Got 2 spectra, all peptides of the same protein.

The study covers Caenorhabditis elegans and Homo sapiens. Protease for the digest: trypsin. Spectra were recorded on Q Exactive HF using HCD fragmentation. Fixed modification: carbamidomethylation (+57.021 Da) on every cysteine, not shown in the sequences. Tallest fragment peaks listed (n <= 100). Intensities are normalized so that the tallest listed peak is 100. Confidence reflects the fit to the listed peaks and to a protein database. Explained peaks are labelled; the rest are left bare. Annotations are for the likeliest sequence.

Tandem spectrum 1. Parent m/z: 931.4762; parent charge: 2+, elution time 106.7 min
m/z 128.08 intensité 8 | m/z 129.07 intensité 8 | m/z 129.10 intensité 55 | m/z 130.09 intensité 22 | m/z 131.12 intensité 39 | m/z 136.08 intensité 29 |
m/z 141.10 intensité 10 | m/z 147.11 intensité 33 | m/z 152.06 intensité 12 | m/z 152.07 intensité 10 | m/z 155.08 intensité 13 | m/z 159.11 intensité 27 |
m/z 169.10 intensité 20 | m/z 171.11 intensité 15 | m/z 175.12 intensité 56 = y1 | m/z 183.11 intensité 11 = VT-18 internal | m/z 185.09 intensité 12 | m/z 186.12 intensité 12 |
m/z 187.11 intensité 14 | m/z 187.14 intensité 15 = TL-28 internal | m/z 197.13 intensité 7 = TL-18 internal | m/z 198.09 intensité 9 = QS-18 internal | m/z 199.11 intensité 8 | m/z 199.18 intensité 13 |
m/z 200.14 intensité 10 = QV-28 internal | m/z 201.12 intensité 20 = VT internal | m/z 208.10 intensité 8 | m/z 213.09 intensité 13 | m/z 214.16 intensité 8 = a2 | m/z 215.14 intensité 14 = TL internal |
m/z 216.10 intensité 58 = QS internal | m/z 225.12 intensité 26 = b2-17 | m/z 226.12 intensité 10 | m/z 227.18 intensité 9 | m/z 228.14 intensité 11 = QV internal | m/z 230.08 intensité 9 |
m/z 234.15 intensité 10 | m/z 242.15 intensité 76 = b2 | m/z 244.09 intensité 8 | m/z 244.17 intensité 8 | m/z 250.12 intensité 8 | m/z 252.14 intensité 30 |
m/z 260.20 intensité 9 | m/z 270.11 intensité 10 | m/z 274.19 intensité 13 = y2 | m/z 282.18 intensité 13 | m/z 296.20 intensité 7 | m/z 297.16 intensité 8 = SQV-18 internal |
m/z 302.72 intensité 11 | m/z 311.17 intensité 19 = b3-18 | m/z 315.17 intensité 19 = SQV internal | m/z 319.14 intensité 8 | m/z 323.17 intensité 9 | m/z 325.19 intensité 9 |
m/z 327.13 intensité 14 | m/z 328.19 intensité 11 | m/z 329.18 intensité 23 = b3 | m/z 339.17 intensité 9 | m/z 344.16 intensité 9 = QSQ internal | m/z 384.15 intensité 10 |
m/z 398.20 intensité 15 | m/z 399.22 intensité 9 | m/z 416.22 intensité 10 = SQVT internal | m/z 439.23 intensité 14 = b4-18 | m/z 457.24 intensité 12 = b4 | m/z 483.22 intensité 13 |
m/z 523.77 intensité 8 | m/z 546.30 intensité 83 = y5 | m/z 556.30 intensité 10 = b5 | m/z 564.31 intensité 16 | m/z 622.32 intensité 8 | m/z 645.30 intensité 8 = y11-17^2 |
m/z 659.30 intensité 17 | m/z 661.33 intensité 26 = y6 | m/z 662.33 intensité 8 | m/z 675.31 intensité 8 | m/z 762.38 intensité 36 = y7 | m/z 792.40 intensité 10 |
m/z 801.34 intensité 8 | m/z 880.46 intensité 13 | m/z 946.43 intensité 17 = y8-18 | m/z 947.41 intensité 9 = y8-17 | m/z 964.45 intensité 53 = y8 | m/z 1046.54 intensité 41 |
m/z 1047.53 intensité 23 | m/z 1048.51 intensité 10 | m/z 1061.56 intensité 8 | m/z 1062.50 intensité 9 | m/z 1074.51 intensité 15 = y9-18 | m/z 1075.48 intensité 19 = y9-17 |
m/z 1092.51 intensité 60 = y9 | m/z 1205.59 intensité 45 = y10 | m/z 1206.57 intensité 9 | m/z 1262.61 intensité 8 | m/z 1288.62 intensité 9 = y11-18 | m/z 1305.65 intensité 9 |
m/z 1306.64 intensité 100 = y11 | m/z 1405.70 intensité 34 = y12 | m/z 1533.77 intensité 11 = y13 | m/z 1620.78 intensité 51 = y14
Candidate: LQSQVTLQW(ox)TDGNTVR
Match probability: 0.90

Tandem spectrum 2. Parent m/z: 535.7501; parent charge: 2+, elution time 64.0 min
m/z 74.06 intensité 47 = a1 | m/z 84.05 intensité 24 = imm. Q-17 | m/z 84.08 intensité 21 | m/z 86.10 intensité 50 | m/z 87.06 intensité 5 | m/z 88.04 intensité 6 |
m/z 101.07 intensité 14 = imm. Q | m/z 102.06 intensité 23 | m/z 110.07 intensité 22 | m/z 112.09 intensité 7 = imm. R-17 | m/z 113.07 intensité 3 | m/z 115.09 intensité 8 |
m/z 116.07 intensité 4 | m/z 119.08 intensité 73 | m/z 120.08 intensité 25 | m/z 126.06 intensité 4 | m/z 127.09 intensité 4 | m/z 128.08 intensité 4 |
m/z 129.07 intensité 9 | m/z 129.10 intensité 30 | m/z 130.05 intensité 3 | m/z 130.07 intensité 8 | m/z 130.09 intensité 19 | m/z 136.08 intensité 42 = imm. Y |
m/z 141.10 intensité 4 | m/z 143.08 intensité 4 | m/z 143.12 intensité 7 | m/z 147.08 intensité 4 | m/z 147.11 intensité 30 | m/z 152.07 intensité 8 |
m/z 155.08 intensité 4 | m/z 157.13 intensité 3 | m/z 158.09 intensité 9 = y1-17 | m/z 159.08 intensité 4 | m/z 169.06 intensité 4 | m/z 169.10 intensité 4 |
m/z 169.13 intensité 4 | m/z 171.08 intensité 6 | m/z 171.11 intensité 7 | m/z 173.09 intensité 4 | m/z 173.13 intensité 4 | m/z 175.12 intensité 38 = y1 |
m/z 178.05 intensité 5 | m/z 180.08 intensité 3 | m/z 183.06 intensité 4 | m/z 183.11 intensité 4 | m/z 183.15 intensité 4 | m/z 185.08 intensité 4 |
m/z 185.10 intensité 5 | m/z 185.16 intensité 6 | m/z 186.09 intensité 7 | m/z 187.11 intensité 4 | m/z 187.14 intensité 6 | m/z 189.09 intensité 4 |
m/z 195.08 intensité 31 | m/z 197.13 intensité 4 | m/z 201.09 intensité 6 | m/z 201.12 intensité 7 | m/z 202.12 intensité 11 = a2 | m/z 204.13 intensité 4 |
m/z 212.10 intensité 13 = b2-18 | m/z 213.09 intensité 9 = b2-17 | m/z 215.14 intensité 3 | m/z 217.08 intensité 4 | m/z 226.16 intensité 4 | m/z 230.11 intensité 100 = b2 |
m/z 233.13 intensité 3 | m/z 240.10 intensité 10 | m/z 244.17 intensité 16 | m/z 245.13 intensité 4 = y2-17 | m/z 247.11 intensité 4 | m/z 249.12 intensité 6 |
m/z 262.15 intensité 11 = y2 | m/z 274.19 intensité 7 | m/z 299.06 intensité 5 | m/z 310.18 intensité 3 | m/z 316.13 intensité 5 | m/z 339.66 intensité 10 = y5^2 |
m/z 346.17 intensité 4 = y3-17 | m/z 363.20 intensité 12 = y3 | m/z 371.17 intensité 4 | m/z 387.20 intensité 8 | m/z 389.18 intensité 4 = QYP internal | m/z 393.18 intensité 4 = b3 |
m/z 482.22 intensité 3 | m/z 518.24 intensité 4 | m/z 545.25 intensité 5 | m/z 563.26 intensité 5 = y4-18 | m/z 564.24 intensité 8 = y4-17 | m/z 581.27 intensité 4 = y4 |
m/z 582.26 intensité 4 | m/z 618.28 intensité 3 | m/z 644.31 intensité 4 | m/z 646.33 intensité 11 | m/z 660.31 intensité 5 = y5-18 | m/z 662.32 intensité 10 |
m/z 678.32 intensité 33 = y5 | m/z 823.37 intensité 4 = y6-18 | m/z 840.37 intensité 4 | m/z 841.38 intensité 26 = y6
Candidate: TQYPW(diox)TSR
Match probability: 0.90

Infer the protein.
Vitellogenin-6 (vit-6, P18948, Caenorhabditis elegans).